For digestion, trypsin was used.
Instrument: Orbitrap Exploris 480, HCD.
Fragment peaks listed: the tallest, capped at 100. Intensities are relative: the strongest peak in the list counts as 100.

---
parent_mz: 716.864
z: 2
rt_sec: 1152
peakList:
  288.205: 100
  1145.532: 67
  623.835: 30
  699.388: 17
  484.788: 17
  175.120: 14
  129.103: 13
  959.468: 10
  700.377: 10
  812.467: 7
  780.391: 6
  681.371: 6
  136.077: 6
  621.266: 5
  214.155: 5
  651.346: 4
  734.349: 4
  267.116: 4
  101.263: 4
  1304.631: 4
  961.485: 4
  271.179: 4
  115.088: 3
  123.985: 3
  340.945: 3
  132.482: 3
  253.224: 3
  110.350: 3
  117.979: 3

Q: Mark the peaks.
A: 175.12: y1 +R; 288.21: y2 +I; 699.39: y7; 812.47: y8 +I; 484.79: y9^2 +R; 623.84: y11^2 +YD; 621.27: b5; 734.35: b6 +I; 959.47: b9 +PAG; 1145.53: b11 +AD; 271.18: y2-17; 681.37: y7-18; 136.08: imm(Y)

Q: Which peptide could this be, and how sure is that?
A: ADYDRIPAGADIR
Match probability: 99%
Not ruled out: none

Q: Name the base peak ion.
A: m/z 288.205 corresponds to y2, i.e. the last 2 residues (IR), charge 1+.